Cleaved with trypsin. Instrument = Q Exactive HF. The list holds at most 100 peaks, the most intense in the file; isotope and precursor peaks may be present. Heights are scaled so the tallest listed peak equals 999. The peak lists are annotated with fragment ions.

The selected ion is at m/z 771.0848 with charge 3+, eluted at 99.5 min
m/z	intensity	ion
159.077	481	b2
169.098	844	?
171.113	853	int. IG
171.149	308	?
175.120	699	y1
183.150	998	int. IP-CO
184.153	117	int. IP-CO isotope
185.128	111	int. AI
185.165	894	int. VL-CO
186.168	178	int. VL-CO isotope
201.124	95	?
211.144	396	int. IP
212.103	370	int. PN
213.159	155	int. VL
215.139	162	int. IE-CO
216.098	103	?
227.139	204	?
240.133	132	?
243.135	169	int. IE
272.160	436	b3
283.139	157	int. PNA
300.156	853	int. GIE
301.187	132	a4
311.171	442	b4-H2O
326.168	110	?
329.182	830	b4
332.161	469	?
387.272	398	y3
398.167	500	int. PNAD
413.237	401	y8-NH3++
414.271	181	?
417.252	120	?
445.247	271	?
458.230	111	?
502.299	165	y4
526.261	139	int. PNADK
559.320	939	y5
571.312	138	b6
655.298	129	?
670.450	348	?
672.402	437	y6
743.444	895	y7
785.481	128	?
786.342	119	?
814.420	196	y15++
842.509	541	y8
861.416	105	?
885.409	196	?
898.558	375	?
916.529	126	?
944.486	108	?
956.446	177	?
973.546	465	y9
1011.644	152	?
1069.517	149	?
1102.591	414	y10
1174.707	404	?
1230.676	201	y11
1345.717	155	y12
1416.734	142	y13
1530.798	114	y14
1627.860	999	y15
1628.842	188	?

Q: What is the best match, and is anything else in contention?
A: SAIGIEIPNADKEMVALGDVLR
Estimated probability: 99%

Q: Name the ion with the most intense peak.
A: Assignment for m/z 1627.860: y15, i.e. the last 15 residues (PNADKEMVALGDVLR), charge 1+.